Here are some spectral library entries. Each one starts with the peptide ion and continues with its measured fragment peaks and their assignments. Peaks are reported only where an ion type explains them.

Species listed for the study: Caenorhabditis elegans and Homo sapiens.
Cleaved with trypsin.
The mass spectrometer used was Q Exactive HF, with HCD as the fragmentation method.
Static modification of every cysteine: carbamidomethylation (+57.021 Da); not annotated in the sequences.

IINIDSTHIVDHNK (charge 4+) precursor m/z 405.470
129.10[816] [y1-H2O] 130.09[526] [y1-NH3] 147.11[785] [y1] 199.18[999] [a2] 227.18[208] [b2] 261.16[427] [y2] 398.21[375] [y3] 431.73[280] [y7(2+)] 441.17[236] [DSTH internal] 513.24[218] [y4]
525.77[170] [y9(2+)] 526.27[171] [y9(2+) M+1] 574.28[139] [y10-H2O(2+)] 583.28[288] [y10(2+)] 612.31[347] [y5] 725.39[239] [y6]
ID confidence: 99%

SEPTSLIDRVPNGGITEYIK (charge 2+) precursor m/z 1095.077
189.09[197] [a2] 199.11[273] [PT internal] 217.08[256] [b2] 231.10[172] [TE internal] 260.20[708] [y2] 394.16[216] [TEY internal] 423.26[639] [y3] 552.30[204] [y4] 597.29[187] [b6-H2O] 653.35[313] [y5]
819.43[168] [b16(2+)] 978.54[166] [y18-NH3(2+)] 987.04[999] [y18(2+)] 999.51[329] [b9] 1086.07[211] [precursor-H2O(2+)] 1086.57[344] [precursor-NH3(2+)] 1091.57[467] [y10] 1098.58[736] [b10] 1309.67[170] [b12] 1310.68[181] [b12 M+1]
1346.75[211] [y12] 1366.70[194] [b13] 1508.81[187] [a15] 1536.80[338] [b15] 1766.90[403] [b17] 1929.96[235] [b18]
ID confidence: 99%

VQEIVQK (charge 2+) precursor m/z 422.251
72.08[999] [imm V] 84.04[126] [imm E-H2O] 84.08[313] [imm K-NH3] 86.10[404] [imm L/I] 101.07[135] [imm Q] 102.06[251] [imm E] 129.10[334] [y1-H2O] 130.09[215] [y1-NH3] 147.11[417] [y1] 211.11[126] [b2-NH3]
228.13[233] [b2] 257.16[110] [y2-H2O] 258.14[144] [y2-NH3] 275.17[125] [y2] 363.71[81] [y6-H2O(2+)] 374.24[131] [y3] 616.36[77] [y5] 727.40[79] [y6-NH3]
ID confidence: 95%

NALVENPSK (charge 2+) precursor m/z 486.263
70.07[345] [imm P] 72.08[469] [imm V] 84.05[154] [imm E-H2O] 84.08[414] [imm K-NH3] 86.10[999] [imm L/I] 87.06[167] [a1] 102.06[161] [imm E] 129.10[585] [y1-H2O] 130.09[338] [y1-NH3] 147.11[549] [y1]
158.09[528] [a2] 185.17[267] [LV-CO internal] 186.09[340] [b2] 213.16[112] [LV internal] 214.12[121] [y4-H2O(2+)] 299.17[152] [b3] 331.20[307] [y3] 445.24[127] [y4] 574.28[105] [y5] 673.35[198] [y6]
786.44[110] [y7]
ID confidence: 99%